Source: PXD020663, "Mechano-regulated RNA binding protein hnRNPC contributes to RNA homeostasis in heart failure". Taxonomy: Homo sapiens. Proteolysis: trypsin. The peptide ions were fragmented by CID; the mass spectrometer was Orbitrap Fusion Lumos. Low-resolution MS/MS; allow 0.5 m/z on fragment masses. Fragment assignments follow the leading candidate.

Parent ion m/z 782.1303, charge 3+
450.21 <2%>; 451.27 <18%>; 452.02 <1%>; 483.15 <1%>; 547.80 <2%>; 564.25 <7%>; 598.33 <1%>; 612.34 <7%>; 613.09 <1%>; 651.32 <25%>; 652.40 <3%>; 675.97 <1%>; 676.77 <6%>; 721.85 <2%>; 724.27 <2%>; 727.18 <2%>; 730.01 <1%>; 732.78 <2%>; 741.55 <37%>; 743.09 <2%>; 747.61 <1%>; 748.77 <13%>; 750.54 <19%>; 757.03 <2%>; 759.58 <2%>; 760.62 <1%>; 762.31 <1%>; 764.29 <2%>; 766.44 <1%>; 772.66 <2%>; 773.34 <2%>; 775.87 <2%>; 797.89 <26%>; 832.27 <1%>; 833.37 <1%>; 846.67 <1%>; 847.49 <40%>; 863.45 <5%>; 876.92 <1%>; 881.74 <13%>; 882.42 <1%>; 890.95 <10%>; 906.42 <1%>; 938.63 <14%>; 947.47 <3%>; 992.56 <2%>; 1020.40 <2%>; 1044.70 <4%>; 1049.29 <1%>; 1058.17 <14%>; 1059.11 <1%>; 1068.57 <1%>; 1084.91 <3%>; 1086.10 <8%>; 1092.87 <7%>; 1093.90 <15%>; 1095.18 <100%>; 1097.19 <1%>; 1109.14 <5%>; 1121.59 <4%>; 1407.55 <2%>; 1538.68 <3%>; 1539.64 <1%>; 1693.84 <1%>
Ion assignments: 451.27 -> y1 +K[TMTpro]; 564.25 -> y2 +L; 651.32 -> y3 +S; 750.54 -> y4 +V; 863.45 -> y5 +L; 992.56 -> y6 +E; 1121.59 -> y7 +E; 612.34 -> b4++; 676.77 -> b5++ +E; 741.55 -> b6++ +E; 797.89 -> b7++ +L; 1693.84 -> b8 +V; 847.49 -> b8++; 890.95 -> b9++ +S; 881.74 -> b9-H2O++; 938.63 -> b10-H2O++; 652.40 -> y3 isotope
Candidate peptides:
* [TMTpro]-K[Succinyl]K[TMTpro]EEEELVSLK[TMTpro] 0.90
Modifications: a TMTpro tag on the N-terminus, succinylation on K1, a TMTpro tag on K2 and a TMTpro tag on K11
Share of listed intensity explained: 51%
Cleavages seen: 7 of 10
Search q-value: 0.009
Source protein: Troponin T, cardiac muscle (TNNT2, P45379)
Location: 124-134
Protein's organism: Homo sapiens
Precursor neutral mass: 2343.369 Da